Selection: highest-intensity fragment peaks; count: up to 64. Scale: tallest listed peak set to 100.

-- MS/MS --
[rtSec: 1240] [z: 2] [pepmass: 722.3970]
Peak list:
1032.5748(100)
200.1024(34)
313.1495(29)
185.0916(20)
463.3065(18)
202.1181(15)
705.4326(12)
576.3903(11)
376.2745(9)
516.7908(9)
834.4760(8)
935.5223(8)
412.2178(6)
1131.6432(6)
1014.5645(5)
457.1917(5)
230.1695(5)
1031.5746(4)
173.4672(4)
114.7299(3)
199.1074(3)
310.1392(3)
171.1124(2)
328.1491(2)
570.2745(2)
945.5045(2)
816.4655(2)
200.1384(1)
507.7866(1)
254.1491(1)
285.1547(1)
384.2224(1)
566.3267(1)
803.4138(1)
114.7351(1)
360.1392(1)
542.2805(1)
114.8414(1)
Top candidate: [Acetyl]-AAQVPTEELSK[TMT6plex], secure
Mods: acetylation on the N-terminus and a TMT 6/10/11-plex tag on K11
Elemental formula: C60[13C]4H107N14[15N]O22
Calculated mass: 1442.7820 Da
Mass error: -1.7 ppm
Share of listed intensity explained: 90%
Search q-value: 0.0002
Taxon: Chaetomium thermophilum
Observed mass: 1442.779 Da
Stretches of unproven order: A1-A2
Peak annotations:
171.1124: int. PT-CO
185.0916: b2
199.1074: int. PT
200.1024: int. AQ
230.1695: cleaved tag
285.1547: a3
310.1392: int. PTE-H2O
313.1495: b3
328.1491: int. PTE
360.1392: int. TEE
376.2745: y1
384.2224: a4
412.2178: b4
457.1917: int. PTEE
463.3065: y2
507.7866: y7-H2O++
516.7908: y7++
566.3267: y8++
570.2745: int. PTEEL
576.3903: y3
705.4326: y4
816.4655: y5-H2O
834.4760: y5
935.5223: y6
1014.5645: y7-H2O
1032.5748: y7
1131.6432: y8

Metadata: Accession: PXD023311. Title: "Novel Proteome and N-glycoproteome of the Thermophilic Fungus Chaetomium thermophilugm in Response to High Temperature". Organism: Thermochaetoides thermophila. Sample details: strain: CGMCC 3.17990; material: mycelium; medium: CCM medium; time: 3 days growth; temperature: 30, 50 and 55 °C mixed in one TMT set; fraction: 3. The enzyme used for digestion was trypsin. Instrument: Q Exactive Plus (fragmentation by HCD).